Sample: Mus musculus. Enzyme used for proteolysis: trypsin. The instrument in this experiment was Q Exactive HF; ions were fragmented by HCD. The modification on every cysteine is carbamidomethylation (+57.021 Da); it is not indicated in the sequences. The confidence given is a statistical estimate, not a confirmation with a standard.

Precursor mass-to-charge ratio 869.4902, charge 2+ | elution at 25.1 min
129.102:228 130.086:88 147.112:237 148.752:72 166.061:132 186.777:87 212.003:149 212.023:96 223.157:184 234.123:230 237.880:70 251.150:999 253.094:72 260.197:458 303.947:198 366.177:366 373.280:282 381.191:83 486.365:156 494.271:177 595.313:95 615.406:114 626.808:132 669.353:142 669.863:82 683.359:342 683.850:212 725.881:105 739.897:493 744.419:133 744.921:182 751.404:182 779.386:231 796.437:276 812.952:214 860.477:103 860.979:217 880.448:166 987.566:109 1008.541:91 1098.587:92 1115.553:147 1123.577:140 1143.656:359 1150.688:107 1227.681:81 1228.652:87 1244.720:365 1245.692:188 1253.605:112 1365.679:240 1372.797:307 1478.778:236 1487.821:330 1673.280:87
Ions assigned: 251.150 b2 | 739.897 b13++ | 260.197 y2 | 366.177 b3 | 1244.720 y11 | 1143.656 y10 | 683.359 b12++ | 1487.821 y13 | 1372.797 y12 | 373.280 y3 | 796.437 b14++ | 1365.679 b12 | 147.112 y1 | 1478.778 b13 | 129.102 y1-H2O | 860.979 precursor-NH3++ | 812.952 y14++ | 223.157 a2 | 751.404 b7 | 744.921 y13++ isotope | 494.271 b4 | 880.448 b8 | 486.365 y4 | 1123.577 b10 | 744.419 y13++ | 626.808 b11++ | 615.406 y5 | 987.566 y8 | 860.477 precursor-H2O++ | 595.313 b5 | 1008.541 b9 | 130.086 y1-NH3 | 1227.681 y11-NH3 | 253.094 internal HD
Match: LHDKTGVEKDEIILK (confidence 0.99)
Modified residues: none
Chemical formula: C77H132N20O25
Error: -0.8 ppm
Matched intensity: 75%
Backbone bonds with an ion: 13 of 14
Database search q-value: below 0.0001
Protein match: Titin (Ttn, A2ASS6)
Residues: 13458-13472
Species: Mus musculus
Measured neutral mass: 1736.966 Da